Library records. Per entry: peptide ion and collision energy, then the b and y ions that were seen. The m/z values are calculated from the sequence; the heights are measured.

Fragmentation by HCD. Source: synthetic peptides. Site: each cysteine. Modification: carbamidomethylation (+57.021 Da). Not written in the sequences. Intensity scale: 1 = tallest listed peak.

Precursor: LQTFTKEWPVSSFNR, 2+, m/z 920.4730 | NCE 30
(175.119,0.12) [y1] (242.150,0.38) [b2]
(343.198,0.25) [b3] (523.262,0.06) [y4]
(610.294,0.12) [y5] (625.320,0.06) [y10^2+]
(806.416,1.00) [y7] (848.451,0.19) [b7]
(992.495,0.44) [y8] (1034.531,0.12) [b8]
(1121.537,0.38) [y9] (1249.632,0.12) [y10]
(1350.680,0.12) [y11]

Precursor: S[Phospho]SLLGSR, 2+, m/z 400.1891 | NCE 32
(175.119,0.09) [y1] (255.038,0.02) [b2]
(262.151,0.02) [y2] (319.172,0.42) [y3]
(368.122,0.05) [b3] (432.257,1.00) [y4]
(545.341,0.11) [y5] (632.373,0.07) [y6]

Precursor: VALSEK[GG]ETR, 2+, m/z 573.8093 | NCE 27
(171.113,0.45) [b2] (175.119,0.06) [y1]
(276.167,0.13) [y2] (284.197,0.15) [b3]
(371.229,0.05) [b4] (388.698,0.02) [y5^2+]
(405.209,0.10) [y3] (432.215,0.18) [y6^2+]
(488.757,0.96) [y7^2+] (500.271,0.02) [b5]
(524.275,0.40) [y8^2+] (647.347,0.21) [y4]
(742.409,0.04) [b6] (776.390,0.25) [y5]
(863.422,1.00) [y6] (871.452,0.05) [b7]
(972.500,0.02) [b8] (976.506,0.56) [y7]
(1047.543,0.14) [y8]

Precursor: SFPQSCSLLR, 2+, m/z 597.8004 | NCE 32
(175.119,0.09) [y1] (235.108,0.06) [b2]
(288.203,0.02) [y2] (401.287,0.01) [y3]
(432.224,0.05) [y7^2+] (480.750,1.00) [y8^2+]
(488.319,0.03) [y4] (648.350,0.07) [y5]
(735.382,0.45) [y6] (863.440,0.21) [y7]
(960.493,0.51) [y8]

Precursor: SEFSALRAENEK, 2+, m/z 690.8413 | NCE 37
(147.113,0.38) [y1] (217.082,1.00) [b2]
(276.155,0.09) [y2] (364.150,0.13) [b3]
(390.198,0.16) [y3] (451.182,0.05) [b4]
(465.754,0.02) [y8^2+] (509.270,0.10) [y9^2+]
(519.241,0.08) [y4] (522.219,0.03) [b5]
(582.804,0.25) [y10^2+] (590.278,0.10) [y5]
(617.789,0.01) [b11^2+] (647.325,0.05) [y11^2+]
(746.379,0.14) [y6] (791.405,0.09) [b7]
(859.463,0.21) [y7] (862.442,0.04) [b8]
(930.500,0.25) [y8] (991.484,0.21) [b9]
(1017.532,0.63) [y9] (1105.527,0.19) [b10]
(1164.601,0.44) [y10] (1234.570,0.11) [b11]

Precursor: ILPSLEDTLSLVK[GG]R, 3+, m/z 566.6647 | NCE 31
(175.119,0.06) [y1] (227.175,0.21) [b2]
(258.666,0.03) [y3^2+] (315.208,0.04) [y4^2+]
(358.724,0.05) [y5^2+] (417.257,0.14) [y2]
(516.325,0.27) [y3] (587.825,0.01) [y9^2+]
(629.409,0.16) [y4] (644.367,0.02) [y10^2+]
(687.883,0.05) [y11^2+] (716.441,0.52) [y5]
(736.409,1.00) [y12^2+] (792.951,0.02) [y13^2+]
(829.525,0.09) [y6] (930.573,0.07) [y7]
(1045.600,0.11) [y8] (1174.643,0.07) [y9]
(1287.727,0.03) [y10] (1374.759,0.02) [y11]

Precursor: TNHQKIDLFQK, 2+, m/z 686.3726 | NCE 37
(147.113,0.81) [y1] (216.098,0.16) [b2]
(275.171,0.42) [y2] (353.157,1.00) [b3]
(419.214,0.09) [b7^2+] (422.240,0.42) [y3]
(475.756,0.12) [b8^2+] (481.215,0.53) [b4]
(535.324,0.32) [y4] (578.827,0.13) [y9^2+]
(609.310,0.11) [b5] (650.351,0.28) [y5]
(722.394,0.14) [b6] (763.435,0.29) [y6]
(837.421,0.37) [b7] (891.530,0.31) [y7]
(950.505,0.12) [b8] (1019.588,0.11) [y8]
(1097.574,0.11) [b9] (1156.647,0.09) [y9]

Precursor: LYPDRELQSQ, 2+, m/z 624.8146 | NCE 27
(147.076,0.12) [y1] (234.108,0.23) [y2]
(277.155,0.18) [b2] (362.167,0.02) [y3]
(486.741,0.73) [y8^2+] (568.273,0.04) [y9^2+]
(760.395,0.02) [y6] (774.378,0.02) [b6]
(875.422,0.03) [y7] (887.462,0.04) [b7]
(972.474,1.00) [y8] (1015.521,0.14) [b8]
(1102.553,0.05) [b9]

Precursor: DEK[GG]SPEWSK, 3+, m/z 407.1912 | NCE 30
(147.113,0.35) [y1] (210.616,0.02) [y3^2+]
(234.145,0.49) [y2] (244.111,0.09) [b3^2+]
(245.077,0.36) [b2] (323.663,0.52) [y5^2+]
(367.179,0.04) [y6^2+] (420.224,0.74) [y3]
(487.215,0.29) [b3] (549.267,0.37) [y4]
(574.247,0.12) [b4] (646.320,1.00) [y5]
(733.352,0.28) [y6]

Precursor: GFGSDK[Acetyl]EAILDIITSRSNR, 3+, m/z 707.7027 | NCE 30
(175.119,0.03) [y1] (205.097,0.26) [b2]
(262.119,0.10) [b3] (349.151,0.04) [b4]
(360.691,0.02) [y6^2+] (464.178,0.03) [b5]
(473.775,0.25) [y8^2+] (531.289,0.11) [y9^2+]
(587.831,0.25) [y10^2+] (644.373,0.33) [y11^2+]
(679.891,0.79) [y12^2+] (744.412,1.00) [y13^2+]
(829.465,0.53) [y14^2+] (886.979,0.42) [y15^2+]
(930.495,0.26) [y16^2+] (946.543,0.04) [y8]
(959.005,0.93) [y17^2+]